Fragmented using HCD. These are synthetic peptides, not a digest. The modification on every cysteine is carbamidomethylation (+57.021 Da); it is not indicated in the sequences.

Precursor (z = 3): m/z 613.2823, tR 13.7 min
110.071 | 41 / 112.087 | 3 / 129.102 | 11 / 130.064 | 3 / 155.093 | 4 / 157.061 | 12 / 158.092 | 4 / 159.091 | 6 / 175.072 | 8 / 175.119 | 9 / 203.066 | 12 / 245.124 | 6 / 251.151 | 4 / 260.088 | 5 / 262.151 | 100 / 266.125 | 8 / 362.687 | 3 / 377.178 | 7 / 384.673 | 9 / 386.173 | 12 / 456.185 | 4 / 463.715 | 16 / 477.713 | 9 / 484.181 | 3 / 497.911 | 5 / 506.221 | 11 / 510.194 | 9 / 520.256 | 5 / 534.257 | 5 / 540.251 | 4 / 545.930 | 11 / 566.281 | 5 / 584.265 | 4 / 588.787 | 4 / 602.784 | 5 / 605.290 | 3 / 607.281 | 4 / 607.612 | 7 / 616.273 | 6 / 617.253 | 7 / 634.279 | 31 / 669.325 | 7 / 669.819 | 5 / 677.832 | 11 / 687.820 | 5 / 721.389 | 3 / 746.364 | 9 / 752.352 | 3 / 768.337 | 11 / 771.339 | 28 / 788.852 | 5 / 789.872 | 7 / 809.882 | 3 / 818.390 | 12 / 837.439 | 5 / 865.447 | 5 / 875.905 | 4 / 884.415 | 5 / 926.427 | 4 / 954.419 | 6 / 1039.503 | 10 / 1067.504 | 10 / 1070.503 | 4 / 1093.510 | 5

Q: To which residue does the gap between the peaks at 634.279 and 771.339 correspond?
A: Between the peaks lies a gap of 137.060, matching histidine (H), for which the residue mass is 137.059.

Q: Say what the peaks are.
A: 175.119 -> y(1) +R | 262.151 -> y(2) +S | 377.178 -> y(3) +D | 506.221 -> y(4) +E | 634.279 -> y(5) +Q | 771.339 -> y(6) +H | 386.173 -> y(6)²⁺ | 884.415 -> y(7) +I | 1070.503 -> y(8) +W | 677.832 -> y(10)²⁺ +QR | 746.364 -> y(11)²⁺ +H | 789.872 -> y(12)²⁺ +S | 818.390 -> y(13)²⁺ +G | 545.930 -> y(13)³⁺ | 875.905 -> y(14)²⁺ +D | 203.066 -> b(2) +SD | 260.088 -> b(3) +G | 484.181 -> b(5) +SH | 768.337 -> b(7) +QR | 384.673 -> b(7)²⁺ | 954.419 -> b(8) +W | 477.713 -> b(8)²⁺ | 1067.504 -> b(9) +I | 534.257 -> b(9)²⁺ | 602.784 -> b(10)²⁺ +H | 788.852 -> b(13)²⁺ +QED | 158.092 -> y(1)-NH3 | 245.124 -> y(2)-NH3 | 616.273 -> y(5)-H2O | 617.253 -> y(5)-NH3 | 605.290 -> y(9)-NH3²⁺ | 669.325 -> y(10)-NH3²⁺ | 809.882 -> y(13)-NH3²⁺ | 175.072 -> a(2) | 456.185 -> a(5) | 926.427 -> a(8) | 1039.503 -> a(9) | 607.281 -> p-H2O³⁺ | 607.612 -> p-NH3³⁺ | 251.151 -> int IH | 266.125 -> int HQ | 510.194 -> int HQED | 110.071 -> Imm-H | 112.087 -> Imm-R-NH3 | 159.091 -> Imm-W

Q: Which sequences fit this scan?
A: SDGSHQRWIHQEDSR - almost certain